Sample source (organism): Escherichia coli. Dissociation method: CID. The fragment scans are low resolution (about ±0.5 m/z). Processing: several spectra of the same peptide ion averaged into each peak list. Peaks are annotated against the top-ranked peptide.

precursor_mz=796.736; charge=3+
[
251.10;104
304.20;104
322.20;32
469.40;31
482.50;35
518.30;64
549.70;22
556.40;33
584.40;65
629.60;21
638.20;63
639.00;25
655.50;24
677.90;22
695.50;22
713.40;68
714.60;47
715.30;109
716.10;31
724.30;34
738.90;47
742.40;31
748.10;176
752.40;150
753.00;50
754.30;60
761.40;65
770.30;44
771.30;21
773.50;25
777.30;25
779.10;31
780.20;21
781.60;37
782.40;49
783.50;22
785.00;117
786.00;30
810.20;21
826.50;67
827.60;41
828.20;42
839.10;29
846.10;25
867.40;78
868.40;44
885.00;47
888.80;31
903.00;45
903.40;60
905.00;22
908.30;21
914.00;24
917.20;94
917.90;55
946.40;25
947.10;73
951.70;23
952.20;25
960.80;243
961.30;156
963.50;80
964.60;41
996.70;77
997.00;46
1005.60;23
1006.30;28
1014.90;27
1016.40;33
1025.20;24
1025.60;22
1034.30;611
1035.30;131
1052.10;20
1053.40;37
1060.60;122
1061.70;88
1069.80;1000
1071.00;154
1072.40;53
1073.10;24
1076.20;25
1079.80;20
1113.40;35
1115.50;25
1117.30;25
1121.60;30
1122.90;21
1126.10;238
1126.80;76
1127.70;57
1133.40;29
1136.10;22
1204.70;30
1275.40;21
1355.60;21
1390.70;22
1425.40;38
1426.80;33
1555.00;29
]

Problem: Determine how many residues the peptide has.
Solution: Peptide length = 22 residues.

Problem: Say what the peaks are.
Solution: 584.40 y5, 826.50 y7, 963.50 y8, 1204.70 y11, 1390.70 y13, 917.20 y17^2, 960.80 y18^2, 1034.30 y19^2, 1069.80 y20^2, 1126.10 y21^2, 251.10 b2, 322.20 b3, 469.40 b4, 556.40 b5, 655.50 b6, 770.30 b7, 677.90 b13^2, 903.00 b17^2, 715.30 b20^3, 1121.60 b21^2, 748.10 b21^3, 1060.60 y20-18^2, 304.20 b3-18, 752.40 y14^2 or b7-18, 771.30 b7+i, 827.60 y7+i, 964.60 y8+i

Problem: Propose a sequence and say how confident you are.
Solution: HLAFSVDDIDAAVAHLESHNVK, 0.99

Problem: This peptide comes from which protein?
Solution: Uncharacterized protein YaeR (yaeR, P52096), residues 78 to 99.

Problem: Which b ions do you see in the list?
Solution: b2, b3, b4, b5, b6, b7, b13, b17, b20 and b21.